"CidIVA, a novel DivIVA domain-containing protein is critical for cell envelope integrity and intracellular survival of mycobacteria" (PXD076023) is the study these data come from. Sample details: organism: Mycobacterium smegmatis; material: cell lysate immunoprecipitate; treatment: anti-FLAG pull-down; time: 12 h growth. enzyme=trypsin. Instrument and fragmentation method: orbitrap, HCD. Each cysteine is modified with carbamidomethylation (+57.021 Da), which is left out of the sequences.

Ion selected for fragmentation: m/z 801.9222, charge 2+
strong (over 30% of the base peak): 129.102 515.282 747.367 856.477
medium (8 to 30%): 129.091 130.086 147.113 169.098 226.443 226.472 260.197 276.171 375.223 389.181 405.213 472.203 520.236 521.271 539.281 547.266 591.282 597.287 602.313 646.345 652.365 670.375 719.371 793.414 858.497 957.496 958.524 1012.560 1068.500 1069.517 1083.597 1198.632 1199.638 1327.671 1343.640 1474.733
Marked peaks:
856.477 → y8
129.102 → y1-H2O
747.367 → b7
260.197 → y2
147.113 → y1
646.345 → y6
547.266 → y5
597.287 → PIVGDD internal
1012.560 → y10
1327.671 → y13
1083.597 → y11
1343.640 → b13
1474.733 → y14
957.496 → b9
1199.638 → y12 iso1
276.171 → b2
1198.632 → y12
591.282 → b5
719.371 → a7
520.236 → b4
375.223 → y3
405.213 → b3
793.414 → p-NH3++
130.086 → y1-NH3
Assignment: KFEDAGVPIVGDDIK, 0.99
Mods: none; Elemental formula: C72H115N17O24; Theoretical neutral mass: 1601.8301 Da; Error: -0.1 ppm; Share of listed intensity explained: 74%; Precursor neutral mass: 1601.830 Da; Residues the ladder does not order: G6-V7, P8-I9, G11-D12